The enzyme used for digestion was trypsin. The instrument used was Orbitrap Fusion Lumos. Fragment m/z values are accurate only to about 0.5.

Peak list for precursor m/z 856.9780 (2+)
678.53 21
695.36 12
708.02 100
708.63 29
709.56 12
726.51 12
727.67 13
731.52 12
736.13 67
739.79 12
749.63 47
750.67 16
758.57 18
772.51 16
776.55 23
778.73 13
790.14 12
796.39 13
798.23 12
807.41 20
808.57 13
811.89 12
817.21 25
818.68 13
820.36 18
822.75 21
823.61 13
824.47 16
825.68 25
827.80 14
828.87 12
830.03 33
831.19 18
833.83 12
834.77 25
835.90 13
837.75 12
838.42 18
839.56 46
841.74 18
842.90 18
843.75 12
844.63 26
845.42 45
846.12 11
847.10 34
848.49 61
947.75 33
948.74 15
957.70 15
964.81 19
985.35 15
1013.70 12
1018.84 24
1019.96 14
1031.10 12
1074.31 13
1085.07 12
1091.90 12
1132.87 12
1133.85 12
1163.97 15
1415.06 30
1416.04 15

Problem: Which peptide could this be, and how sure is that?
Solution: {"LGQPANNAVVAQVLYR": 0.99}

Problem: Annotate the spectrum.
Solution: 749.63: y(6); 947.75: y(8); 1018.84: y(9); 1132.87: y(10); 1415.06: y(13); 708.02: y(13)^2+; 695.36: b(7); 964.81: b(10); 1163.97: b(12); 731.52: y(6)-H2O; 678.53: y(5) or b(7)-NH3; 750.67: y(6) M+1; 948.74: y(8) M+1; 1019.96: y(9) M+1; 1416.04: y(13) M+1

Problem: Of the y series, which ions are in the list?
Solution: y6, y8, y9, y10 and y13.